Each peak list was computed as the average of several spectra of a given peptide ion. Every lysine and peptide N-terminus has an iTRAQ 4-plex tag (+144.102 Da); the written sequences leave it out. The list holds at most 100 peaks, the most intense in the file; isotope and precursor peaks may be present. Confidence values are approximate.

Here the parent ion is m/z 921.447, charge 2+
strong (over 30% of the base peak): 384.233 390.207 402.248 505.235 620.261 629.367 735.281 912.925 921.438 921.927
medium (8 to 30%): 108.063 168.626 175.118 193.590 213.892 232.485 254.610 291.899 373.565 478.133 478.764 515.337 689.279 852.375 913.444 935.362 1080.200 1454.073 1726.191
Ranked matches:
  VGTLNHDNLNDDTNR: 99%
Chemical formula: C71[13C]3H120N25[15N]O29
Calculated monoisotopic mass: 1840.8786 Da
Cleavages seen: 7 of 14
Interpreted peaks:
175.118  y1
384.233  b3-H2O
390.207  y3
402.248  b3
505.235  y4
515.337  b4
620.261  y5
629.367  b5
912.925  prec-NH3^2+
921.438  prec^2+
921.927  prec^2+ 13C

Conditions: The sample is from Plasmodium falciparum. Fragmented by HCD.